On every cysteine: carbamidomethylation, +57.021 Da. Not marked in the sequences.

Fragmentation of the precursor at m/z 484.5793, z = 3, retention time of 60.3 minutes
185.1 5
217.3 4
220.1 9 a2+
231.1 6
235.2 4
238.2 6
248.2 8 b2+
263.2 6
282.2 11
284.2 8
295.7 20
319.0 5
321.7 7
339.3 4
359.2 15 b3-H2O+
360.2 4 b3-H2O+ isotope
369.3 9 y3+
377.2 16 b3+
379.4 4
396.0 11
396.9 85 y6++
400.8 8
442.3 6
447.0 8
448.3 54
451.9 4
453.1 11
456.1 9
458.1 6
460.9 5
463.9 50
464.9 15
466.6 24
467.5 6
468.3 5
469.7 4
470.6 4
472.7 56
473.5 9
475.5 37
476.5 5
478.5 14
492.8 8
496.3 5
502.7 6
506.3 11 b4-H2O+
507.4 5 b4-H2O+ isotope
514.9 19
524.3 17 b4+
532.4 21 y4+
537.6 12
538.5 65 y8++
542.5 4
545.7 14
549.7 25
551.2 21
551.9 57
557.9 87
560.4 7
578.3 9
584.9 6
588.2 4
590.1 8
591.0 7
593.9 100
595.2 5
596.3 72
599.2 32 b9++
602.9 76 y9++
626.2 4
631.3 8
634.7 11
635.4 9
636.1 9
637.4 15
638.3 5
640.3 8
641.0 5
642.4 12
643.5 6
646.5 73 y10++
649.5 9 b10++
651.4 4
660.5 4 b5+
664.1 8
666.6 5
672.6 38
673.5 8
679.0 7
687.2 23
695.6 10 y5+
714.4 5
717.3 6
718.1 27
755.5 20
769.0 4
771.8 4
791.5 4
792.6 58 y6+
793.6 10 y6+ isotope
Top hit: CSEFK[Label:13C(6)15N(2)]PYYLTK[Label:13C(6)15N(2)]
Posterior probability: 0.99
Molecular formula: C55[13C]12H98N10[15N]4O19S
Precursor error: +1.6 ppm
Explained intensity: 31%
Bonds covered: 10 of 10
From protein: HTH-type transcriptional regulator SarR (sarR, Q7A2M3)
Precursor neutral mass: 1450.716 Da

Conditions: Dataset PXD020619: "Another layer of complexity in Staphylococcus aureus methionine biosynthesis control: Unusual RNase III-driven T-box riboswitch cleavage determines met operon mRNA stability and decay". The sample analysed here came from Staphylococcus aureus subsp. aureus str. Newman. Digestion enzyme: trypsin. For these spectra the fragmentation method was CID. MS2 resolution: low (0.5 m/z tolerance).